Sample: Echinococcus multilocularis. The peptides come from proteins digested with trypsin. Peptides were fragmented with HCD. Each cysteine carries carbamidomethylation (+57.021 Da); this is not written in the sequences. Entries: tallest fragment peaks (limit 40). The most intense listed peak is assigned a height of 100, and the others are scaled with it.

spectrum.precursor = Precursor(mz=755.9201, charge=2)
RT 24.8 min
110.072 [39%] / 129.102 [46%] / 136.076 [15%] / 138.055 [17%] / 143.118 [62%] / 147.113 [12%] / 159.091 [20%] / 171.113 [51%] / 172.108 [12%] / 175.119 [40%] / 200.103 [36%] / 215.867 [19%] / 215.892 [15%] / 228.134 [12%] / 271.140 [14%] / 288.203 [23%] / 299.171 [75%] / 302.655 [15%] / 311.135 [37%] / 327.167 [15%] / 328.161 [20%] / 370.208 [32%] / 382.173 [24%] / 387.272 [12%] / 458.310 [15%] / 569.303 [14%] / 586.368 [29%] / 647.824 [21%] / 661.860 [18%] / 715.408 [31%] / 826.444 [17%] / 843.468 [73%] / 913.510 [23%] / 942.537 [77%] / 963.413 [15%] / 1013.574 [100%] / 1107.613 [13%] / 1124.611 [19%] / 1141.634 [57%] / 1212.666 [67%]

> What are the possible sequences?
AVQAQAVQEQAVLR
Match probability: 99%

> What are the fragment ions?
ion	m/z
y1	175.119
y2	288.203
y3	387.272
y4	458.310
y5	586.368
y6	715.408
y7	843.468
y8	942.537
y9	1013.574
y10	1141.634
y11	1212.666
b2	171.113
b3	299.171
b4	370.208
b6	569.303
y7-NH3	826.444
y10-NH3	1124.611
y12-H2O++	661.860
a2	143.118
internal-QA-CO	172.108
internal-QA	200.103
internal-VQ	228.134
internal-AQA	271.140
internal-QAQ	328.161

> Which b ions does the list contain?
b2, b3, b4 and b6.

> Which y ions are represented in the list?
y1, y2, y3, y4, y5, y6, y7, y8, y9, y10 and y11.

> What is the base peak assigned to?
The peak at m/z 1013.574 is the ion y9, which here means the last 9 residues (AVQEQAVLR), charge 1+.